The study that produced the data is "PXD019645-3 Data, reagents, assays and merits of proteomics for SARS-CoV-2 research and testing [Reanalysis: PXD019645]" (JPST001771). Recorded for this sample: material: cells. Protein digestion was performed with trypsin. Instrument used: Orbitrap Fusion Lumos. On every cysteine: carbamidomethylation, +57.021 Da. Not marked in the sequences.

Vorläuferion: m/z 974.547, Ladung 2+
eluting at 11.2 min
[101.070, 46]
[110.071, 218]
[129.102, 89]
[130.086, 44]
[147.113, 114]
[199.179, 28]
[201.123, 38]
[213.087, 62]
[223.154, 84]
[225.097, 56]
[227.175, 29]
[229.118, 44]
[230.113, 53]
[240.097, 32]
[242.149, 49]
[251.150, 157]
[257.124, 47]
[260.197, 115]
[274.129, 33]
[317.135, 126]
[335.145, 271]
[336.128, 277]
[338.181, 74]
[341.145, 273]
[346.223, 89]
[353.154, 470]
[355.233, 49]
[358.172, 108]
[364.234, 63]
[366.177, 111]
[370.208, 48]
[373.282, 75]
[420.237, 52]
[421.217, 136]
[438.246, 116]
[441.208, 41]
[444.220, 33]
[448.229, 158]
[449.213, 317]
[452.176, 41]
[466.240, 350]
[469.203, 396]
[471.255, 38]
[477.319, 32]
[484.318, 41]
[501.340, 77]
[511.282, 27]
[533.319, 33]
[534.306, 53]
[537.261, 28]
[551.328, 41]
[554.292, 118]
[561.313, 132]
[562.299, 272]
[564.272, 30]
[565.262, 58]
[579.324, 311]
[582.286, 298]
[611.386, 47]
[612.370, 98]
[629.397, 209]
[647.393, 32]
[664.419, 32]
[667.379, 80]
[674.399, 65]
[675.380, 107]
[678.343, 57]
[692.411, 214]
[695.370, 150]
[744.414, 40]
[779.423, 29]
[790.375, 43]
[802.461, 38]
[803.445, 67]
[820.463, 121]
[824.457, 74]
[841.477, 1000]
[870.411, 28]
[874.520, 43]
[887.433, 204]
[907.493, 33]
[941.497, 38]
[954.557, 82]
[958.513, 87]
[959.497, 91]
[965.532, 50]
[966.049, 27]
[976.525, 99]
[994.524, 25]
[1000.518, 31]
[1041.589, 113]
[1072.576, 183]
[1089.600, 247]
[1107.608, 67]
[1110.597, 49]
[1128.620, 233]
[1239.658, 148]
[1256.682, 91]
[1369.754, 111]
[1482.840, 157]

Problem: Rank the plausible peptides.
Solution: QSHLLLQSSIPDQQLLK
Match probability: 0.99

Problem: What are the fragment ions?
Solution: 147.113 -> y_1, 260.197 -> y_2, 373.282 -> y_3, 501.340 -> y_4, 629.397 -> y_5, 744.414 -> y_6, 841.477 -> y_7, 954.557 -> y_8, 1041.589 -> y_9, 1128.620 -> y_10, 1256.682 -> y_11, 1369.754 -> y_12, 1482.840 -> y_13, 353.154 -> b_3, 466.240 -> b_4, 579.324 -> b_5, 692.411 -> b_6, 820.463 -> b_7, 907.493 -> b_8, 994.524 -> b_9, 1107.608 -> b_10, 129.102 -> y_1-H2O, 130.086 -> y_1-NH3, 484.318 -> y_4-NH3, 612.370 -> y_5-NH3, 824.457 -> y_7-NH3, 1110.597 -> y_10-H2O, 1239.658 -> y_11-NH3, 335.145 -> b_3-H2O, 336.128 -> b_3-NH3, 448.229 -> b_4-H2O, 449.213 -> b_4-NH3, 561.313 -> b_5-H2O, 562.299 -> b_5-NH3, 674.399 -> b_6-H2O, 675.380 -> b_6-NH3, 802.461 -> b_7-H2O, 803.445 -> b_7-NH3, 976.525 -> b_9-H2O, 1089.600 -> b_10-H2O, 101.070 -> a_1, 438.246 -> a_4, 551.328 -> a_5, 965.532 -> p-H2O++, 199.179 -> LL-CO internal, 201.123 -> SI internal, 213.087 -> PD internal, 223.154 -> HL-CO internal, 225.097 -> SH internal, 227.175 -> LL internal, 242.149 -> LQ internal, 251.150 -> HL internal, 257.124 -> QQ internal, 338.181 -> SHL internal, 341.145 -> PDQ internal, 355.233 -> LLQ internal, 364.234 -> HLL internal, 370.208 -> QQL internal, 469.203 -> PDQQ internal, 477.319 -> HLLL internal, 582.286 -> PDQQL internal, 695.370 -> PDQQLL internal, 110.071 -> immonium H

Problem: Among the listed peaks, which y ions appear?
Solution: y1, y2, y3, y4, y5, y6, y7, y8, y9, y10, y11, y12 and y13.